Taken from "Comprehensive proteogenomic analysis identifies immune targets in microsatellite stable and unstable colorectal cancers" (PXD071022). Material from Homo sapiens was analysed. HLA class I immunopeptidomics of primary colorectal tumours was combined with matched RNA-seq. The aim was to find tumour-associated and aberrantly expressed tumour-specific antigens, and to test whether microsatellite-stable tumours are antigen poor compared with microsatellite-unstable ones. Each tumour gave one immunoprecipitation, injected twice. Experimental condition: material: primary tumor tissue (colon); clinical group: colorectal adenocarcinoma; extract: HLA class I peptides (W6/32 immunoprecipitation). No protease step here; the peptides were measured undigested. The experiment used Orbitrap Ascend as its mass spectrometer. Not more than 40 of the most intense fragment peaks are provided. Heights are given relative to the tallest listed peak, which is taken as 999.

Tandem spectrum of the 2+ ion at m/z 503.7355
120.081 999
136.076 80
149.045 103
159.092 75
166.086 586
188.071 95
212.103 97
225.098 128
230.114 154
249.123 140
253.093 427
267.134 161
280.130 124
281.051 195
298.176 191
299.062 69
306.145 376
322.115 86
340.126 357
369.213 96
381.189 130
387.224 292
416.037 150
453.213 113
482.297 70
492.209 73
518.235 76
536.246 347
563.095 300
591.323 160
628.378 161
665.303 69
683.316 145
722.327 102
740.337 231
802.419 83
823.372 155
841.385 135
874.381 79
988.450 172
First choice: DHSPVFGTF (confident, 99%)
Calculated monoisotopic mass: 1005.4556 Da
Precursor error: +0.8 ppm
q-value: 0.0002
Protein: Phosphatidylinositol 3,4,5-trisphosphate 5-phosphatase 2 (INPPL1, O15357)
Protein positions: 717-725
Order not shown by the fragments: D1-H2, P4-V5
Peak labels: 120.08 -> Imm-F, 166.09 -> y1, 225.10 -> a2, 249.12 -> y2-18, 253.09 -> b2, 267.13 -> y2, 306.15 -> y3-18, 322.12 -> b3-18, 340.13 -> b3, 453.21 -> y4-18, 518.24 -> b5-18, 536.25 -> b5, 665.30 -> b6-18, 683.32 -> b6, 722.33 -> b7-18, 740.34 -> b7, 823.37 -> b8-18, 841.39 -> b8